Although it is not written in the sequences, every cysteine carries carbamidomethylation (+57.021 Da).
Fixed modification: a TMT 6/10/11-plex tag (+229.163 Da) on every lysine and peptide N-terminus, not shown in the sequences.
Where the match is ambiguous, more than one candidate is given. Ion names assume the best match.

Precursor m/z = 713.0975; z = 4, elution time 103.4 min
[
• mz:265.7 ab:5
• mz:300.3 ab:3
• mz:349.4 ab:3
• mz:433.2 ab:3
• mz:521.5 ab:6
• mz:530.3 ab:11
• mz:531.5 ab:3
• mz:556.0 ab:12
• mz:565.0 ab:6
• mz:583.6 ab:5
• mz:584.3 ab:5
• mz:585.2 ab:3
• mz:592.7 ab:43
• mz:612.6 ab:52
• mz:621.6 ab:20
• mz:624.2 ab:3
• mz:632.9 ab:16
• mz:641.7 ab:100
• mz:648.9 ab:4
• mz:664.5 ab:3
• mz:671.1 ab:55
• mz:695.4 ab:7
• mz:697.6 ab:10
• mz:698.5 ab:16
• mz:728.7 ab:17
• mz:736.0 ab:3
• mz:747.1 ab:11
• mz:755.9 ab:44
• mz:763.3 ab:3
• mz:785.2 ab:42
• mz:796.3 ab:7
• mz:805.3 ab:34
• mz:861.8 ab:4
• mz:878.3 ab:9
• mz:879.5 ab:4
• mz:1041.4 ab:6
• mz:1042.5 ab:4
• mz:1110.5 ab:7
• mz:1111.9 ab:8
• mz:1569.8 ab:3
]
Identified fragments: 265.7 [y3^2+] | 300.3 [y4-H3PO4^2+] | 349.4 [y4^2+] | 433.2 [y2] | 530.3 [y3] | 531.5 [y3 M+1] | 592.7 [y9^2+ or y10-H3PO4^2+] | 641.7 [y10^2+] | 648.9 [y11-H3PO4^2+] | 671.1 [b10^2+] | 697.6 [y4 or y11^2+] | 728.7 [b11^2+] | 736.0 [b12-H3PO4^2+] | 747.1 [y12-NH3^2+] | 763.3 [b5] | 785.2 [b12^2+] | 805.3 [y13^2+] | 861.8 [y14^2+] | 878.3 [b6] | 879.5 [b6 M+1] | 1041.4 [b7] | 1042.5 [b7 M+1] | 1110.5 [b8-H2O] | 1111.9 [b19-H3PO4^2+]
Putative IDs:
#1 VGS(+79.97)PLDYSLVDLPSTNGQS(+79.97)PGK - 0.95
PTMs: phosphorylation on S3 and phosphorylation on S19; Formula: C113[13C]8H197N27[15N]2O45P2; Calculated monoisotopic mass: 2848.3703 Da; Precursor error: -3.3 ppm; Explained intensity: 65%; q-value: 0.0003; Species: Homo sapiens; Neutral mass: 2848.361 Da

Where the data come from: Sampled organism(s): Homo sapiens. Sample conditions: strain: HEK293T; material: cells; extract: phosphopeptide enrichment (Fe-NTA); fraction: 5. The enzyme used for digestion was trypsin. Acquired on Orbitrap Fusion Lumos with CID. MS2 resolution: low (0.5 m/z tolerance).